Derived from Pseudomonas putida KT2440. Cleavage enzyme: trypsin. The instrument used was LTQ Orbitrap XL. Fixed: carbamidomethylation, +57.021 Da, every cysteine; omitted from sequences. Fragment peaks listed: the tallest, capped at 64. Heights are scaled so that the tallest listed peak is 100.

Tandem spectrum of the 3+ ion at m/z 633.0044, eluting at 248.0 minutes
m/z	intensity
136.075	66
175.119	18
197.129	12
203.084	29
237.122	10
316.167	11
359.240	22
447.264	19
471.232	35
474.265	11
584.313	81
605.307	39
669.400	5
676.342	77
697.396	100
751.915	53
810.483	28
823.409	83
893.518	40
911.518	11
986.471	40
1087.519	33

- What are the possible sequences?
  1. RAGADLILTYFAMDLAR [0.99]

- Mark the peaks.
  175.12 is y1+, 359.24 is y3+, 474.27 is y4+, 605.31 is y5+, 676.34 is y6+, 823.41 is y7+, 986.47 is y8+, 1087.52 is y9+, 471.23 is b5+, 584.31 is b6+, 697.40 is b7+, 810.48 is b8+, 911.52 is b9+, 893.52 is b9-H2O+, 447.26 is b9-H2O++, 669.40 is a7+, 203.08 is AM internal, 136.08 is Y immonium

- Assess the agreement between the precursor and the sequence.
  The calculated value is m/z 633.0049, and the resulting error is -0.7 ppm.

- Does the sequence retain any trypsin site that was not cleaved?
  1 altogether: after R1.

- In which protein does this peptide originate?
  Delta-aminolevulinic acid dehydratase (hemB, Q88IT6), residues 305 to 321.

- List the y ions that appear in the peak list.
  y1, y3, y4, y5, y6, y7, y8 and y9.